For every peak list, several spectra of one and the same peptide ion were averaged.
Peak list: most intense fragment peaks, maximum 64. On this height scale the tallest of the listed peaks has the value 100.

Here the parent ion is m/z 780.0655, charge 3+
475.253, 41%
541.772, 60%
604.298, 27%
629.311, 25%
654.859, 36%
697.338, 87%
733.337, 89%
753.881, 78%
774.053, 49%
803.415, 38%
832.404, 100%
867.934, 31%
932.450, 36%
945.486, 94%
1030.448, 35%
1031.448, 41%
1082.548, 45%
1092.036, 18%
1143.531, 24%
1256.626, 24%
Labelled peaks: 475.253: y4+, 604.298: y5+ +E, 733.337: y6+ +E, 832.404: y7+ +V, 945.486: y8+ +L, 1082.548: y9+ +H, 541.772: y9++, 654.859: y11++ +IL, 1030.448: b10+, 1143.531: b11+ +I, 753.881: b14++ +LHL, 803.415: b15++ +V, 867.934: b16++ +E, 932.450: b17++ +E, 774.053: precursor-H2O+++, 1031.448: b10+ 13C
Top hit: RPGGETVMSDILHLVEEAQTR [0.90]
Mods: none
Calculated monoisotopic mass: 2337.1747 Da
Intensity explained: 84%
Bond coverage: 8 of 20
Order not shown by the fragments: R1-D10, A18-R21

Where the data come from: The biological source of the sample is Zea mays. Fragmentation technique: CID.